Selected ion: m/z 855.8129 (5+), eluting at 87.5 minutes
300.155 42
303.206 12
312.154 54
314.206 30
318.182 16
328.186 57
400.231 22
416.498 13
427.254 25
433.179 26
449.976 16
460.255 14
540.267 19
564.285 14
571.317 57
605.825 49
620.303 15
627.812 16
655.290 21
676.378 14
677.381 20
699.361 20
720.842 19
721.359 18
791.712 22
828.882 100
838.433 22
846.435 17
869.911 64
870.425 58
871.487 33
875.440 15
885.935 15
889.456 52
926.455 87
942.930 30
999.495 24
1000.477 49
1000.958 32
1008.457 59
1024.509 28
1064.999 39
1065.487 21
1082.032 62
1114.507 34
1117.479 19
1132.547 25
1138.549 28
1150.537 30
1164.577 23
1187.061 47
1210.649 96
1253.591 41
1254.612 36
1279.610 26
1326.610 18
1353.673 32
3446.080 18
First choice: TGEKPNGSVEPERELDLPVDLDDISEADLDHPDLFQNR (0.90)
Formula: C182H284N50O69 | Theoretical neutral mass: 4274.0251 Da | Precursor mass error: +0.7 ppm | Matched intensity: 51% | Bond coverage: 16 of 37 | From protein: Secretogranin-2 (SCG2, P13521) | Residues: 371-408 | Order not fixed by the main ion series: T1-V9, E10-L15, P18-V19, A27-D28, L29-H31, P32-D33, F35-R38
Assignments:
  300.16 internal-ADL
  312.15 internal-PVD
  328.19 internal-VDL
  540.27 internal-PVDLD
  564.29 y4
  627.81 y10 2+
  655.29 internal-PVDLDD
  677.38 y5
  720.84 y12 2+
  828.88 y14 2+
  869.91 b16 2+
  870.43 b9
  889.46 y7
  926.46 b17 2+
  942.93 y16 2+
  1024.51 b19 2+
  1082.03 b20 2+
  1114.51 y19 2+
  1138.55 b21 2+
  1187.06 b22-H2O 2+
  1253.59 b23 2+
  1254.61 y10
  1326.61 y23 2+
  1353.67 b25 2+

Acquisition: The sample was sourced from Homo sapiens. Sample details: material: medulla oblongata; clinical group: normal. Peptides were produced with trypsin as the protease. Recorded with HCD fragmentation (instrument: Q Exactive HF).